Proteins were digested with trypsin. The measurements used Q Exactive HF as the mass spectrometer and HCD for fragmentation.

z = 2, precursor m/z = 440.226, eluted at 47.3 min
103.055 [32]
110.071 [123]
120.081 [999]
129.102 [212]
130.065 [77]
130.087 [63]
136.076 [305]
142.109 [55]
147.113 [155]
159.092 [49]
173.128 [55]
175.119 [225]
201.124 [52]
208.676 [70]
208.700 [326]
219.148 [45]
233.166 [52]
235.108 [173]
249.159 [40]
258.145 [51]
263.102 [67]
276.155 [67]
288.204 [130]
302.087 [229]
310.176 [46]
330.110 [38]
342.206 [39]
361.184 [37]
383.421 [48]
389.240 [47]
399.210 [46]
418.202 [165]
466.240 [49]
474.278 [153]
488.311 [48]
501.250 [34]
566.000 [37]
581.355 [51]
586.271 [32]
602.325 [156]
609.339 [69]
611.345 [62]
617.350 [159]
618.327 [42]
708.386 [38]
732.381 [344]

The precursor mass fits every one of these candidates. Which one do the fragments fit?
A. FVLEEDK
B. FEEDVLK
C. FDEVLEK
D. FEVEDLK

Option C: FDEVLEK.

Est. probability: 0.99
Interpreted peaks: imm(F) = 120.081 | y1-H2O = 129.102 | y1-NH3 = 130.087 | y1 = 147.113 | a2 = 235.108 | y2-H2O = 258.145 | b2 = 263.102 | y2 = 276.155 | y3 = 389.240 | y4 = 488.311 | y5 = 617.350 | y6 = 732.381